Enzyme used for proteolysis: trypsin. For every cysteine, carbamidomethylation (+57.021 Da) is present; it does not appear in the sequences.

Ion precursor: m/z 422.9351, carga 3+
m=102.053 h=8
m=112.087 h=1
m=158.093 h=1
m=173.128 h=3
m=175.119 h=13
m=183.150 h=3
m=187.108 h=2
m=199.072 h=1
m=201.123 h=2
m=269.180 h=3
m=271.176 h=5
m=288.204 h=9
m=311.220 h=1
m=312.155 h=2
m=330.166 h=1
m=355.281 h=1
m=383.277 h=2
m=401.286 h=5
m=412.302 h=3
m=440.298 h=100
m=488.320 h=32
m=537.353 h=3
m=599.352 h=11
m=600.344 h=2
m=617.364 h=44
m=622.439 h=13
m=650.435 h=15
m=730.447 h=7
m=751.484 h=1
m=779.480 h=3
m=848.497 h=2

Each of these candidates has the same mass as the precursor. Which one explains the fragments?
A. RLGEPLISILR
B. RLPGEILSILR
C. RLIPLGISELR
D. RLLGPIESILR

D, namely RLLGPIESILR. Tally of matched b and y ions: 5 for A, 5 for B, 5 for C and 12 for D.

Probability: 99%
Ions assigned:
| m/z | ion |
|---|---|
| 112.087 | immonium R-NH3 |
| 158.093 | y1-NH3 |
| 173.128 | int(SI-CO) |
| 175.119 | y1 |
| 201.123 | int(SI) |
| 269.180 | b5++ |
| 271.176 | y2-NH3 |
| 288.204 | y2 |
| 312.155 | int(IES-H2O) |
| 330.166 | int(IES) |
| 355.281 | a3 |
| 383.277 | b3 |
| 401.286 | y3 |
| 412.302 | a4 |
| 440.298 | b4 |
| 488.320 | y4 |
| 537.353 | b5 |
| 599.352 | y5-H2O |
| 617.364 | y5 |
| 622.439 | a6 |
| 650.435 | b6 |
| 730.447 | y6 |
| 751.484 | a7 |
| 779.480 | b7 |
| 848.497 | b8-H2O |